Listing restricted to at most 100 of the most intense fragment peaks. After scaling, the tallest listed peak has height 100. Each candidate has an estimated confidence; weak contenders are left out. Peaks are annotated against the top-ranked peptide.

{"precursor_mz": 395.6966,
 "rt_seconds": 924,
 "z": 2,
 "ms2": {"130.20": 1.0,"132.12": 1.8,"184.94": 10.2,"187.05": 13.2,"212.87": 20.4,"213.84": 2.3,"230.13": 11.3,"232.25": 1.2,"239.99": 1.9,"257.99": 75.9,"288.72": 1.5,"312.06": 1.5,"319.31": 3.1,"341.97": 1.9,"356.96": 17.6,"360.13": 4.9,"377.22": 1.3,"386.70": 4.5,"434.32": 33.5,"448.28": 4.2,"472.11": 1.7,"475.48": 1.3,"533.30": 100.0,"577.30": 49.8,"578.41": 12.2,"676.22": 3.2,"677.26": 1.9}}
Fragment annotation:
230.13	a2
257.99	b2
319.31	y3
356.96	b3
360.13	y6 2+
386.70	prec-H2O 2+
434.32	y4
533.30	y5
Best match: AWVDSGR, very strong, 99%
Formula: C34H51N11O11
Theoretical neutral mass: 789.3770 Da
Precursor error: +2.1 ppm
Matched intensity: 65%
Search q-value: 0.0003
Protein's organism: Akkermansia muciniphila

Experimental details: The sample derives from Akkermansia muciniphila ATCC BAA-835. The study asks whether Akkermansia muciniphila can grow on human milk and degrade human milk oligosaccharides using its mucin-degrading enzymes. Label-free proteomics compared cells grown in basal medium with purified mucin (15 h) against cells grown with 10% human milk (48 h), with 4 biological replicates each and each gel lane cut into three slices. Experimental condition: strain: Muc T (ATCC BAA-835); material: cells; genotype: wild type; medium: basal medium with 0.5% purified mucin; time: 15 h. The sample was digested using trypsin. Mass spectrometer LTQ Orbitrap, fragmentation CID. MS2 resolution: low (0.5 m/z tolerance).